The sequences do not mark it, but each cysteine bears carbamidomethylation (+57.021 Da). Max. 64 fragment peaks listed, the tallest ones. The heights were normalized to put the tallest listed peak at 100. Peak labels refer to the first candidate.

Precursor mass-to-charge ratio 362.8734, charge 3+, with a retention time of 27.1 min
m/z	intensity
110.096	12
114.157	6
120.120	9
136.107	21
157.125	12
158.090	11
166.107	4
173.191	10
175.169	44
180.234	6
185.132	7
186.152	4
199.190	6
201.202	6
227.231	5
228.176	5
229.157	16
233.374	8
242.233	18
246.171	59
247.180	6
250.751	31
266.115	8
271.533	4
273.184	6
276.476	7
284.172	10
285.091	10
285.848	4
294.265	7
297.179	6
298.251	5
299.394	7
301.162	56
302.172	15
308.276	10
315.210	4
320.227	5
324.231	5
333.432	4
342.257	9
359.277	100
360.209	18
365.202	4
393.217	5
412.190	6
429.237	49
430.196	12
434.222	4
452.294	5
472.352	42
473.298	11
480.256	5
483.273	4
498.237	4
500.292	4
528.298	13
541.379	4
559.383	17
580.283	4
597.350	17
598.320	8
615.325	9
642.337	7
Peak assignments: 158.090 y1-NH3
Peptide call: YHQVSLLAR
Confidence: 60%
Close rivals: nothing close
Precursor neutral mass: 1085.598 Da

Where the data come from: Recorded for this sample: run type: standard. The fragmentation method was HCD. Material: synthetic peptides.